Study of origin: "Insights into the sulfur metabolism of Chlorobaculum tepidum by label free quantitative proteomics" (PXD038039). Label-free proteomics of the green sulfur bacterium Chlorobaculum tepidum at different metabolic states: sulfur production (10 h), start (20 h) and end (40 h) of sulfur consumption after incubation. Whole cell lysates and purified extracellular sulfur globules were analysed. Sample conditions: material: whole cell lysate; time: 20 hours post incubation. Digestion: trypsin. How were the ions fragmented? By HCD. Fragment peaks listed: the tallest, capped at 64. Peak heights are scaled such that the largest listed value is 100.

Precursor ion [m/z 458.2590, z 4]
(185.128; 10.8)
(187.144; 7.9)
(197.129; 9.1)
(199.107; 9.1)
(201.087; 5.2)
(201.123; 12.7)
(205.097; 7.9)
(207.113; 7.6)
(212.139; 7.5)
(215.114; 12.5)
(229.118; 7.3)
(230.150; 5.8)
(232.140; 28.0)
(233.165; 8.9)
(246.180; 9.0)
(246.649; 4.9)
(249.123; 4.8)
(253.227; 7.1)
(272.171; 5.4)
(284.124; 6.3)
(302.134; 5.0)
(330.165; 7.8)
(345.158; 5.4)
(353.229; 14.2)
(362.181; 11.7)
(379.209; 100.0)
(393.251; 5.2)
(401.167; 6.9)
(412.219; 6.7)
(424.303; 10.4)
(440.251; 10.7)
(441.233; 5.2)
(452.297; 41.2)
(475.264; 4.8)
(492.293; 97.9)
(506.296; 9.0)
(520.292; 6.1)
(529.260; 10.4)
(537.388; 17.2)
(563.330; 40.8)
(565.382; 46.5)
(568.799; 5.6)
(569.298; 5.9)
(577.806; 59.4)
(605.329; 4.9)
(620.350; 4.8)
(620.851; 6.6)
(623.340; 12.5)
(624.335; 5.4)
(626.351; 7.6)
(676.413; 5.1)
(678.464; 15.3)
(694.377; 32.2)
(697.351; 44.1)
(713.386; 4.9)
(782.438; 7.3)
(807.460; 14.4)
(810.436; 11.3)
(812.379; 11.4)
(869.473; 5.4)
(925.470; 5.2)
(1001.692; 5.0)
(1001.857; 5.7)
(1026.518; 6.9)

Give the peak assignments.
y2+ +GR 232.14
y3+ +F 379.21
y4+ +L 492.29
y4++ 246.65
y5+ +A 563.33
y6+ +I 676.41
b2+ +KT 230.15
b6+ 626.35
b8+ +KD 869.47
b10++ +GL 520.29
b11++ +D 577.81
y2-NH3+ 215.11
y3-NH3+ 362.18
y4-NH3+ 475.26
b2-H2O+ 212.14
b4-H2O+ 440.25
b4-NH3+ 441.23
b11-H2O++ 568.80
b11-NH3++ 569.30
internal-IA 185.13
internal-LD-CO 201.12
internal-FG 205.10
internal-LD 229.12
internal-DPA 284.12
internal-TLD 330.17
internal-DGLD 401.17
internal-DPAK 412.22

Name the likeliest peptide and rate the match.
{"KTLDPAKDGLDIALFGR": 0.99}
Apparently also in the isolation window: RPVVILAETFVK [z=3] - y2+ 246.18, b3+ 353.23, y3+ 393.25, b4+ 452.30, b5+ 565.38, y5+ 623.34, b6+ 678.46, y6+ 694.38, y7+ 807.46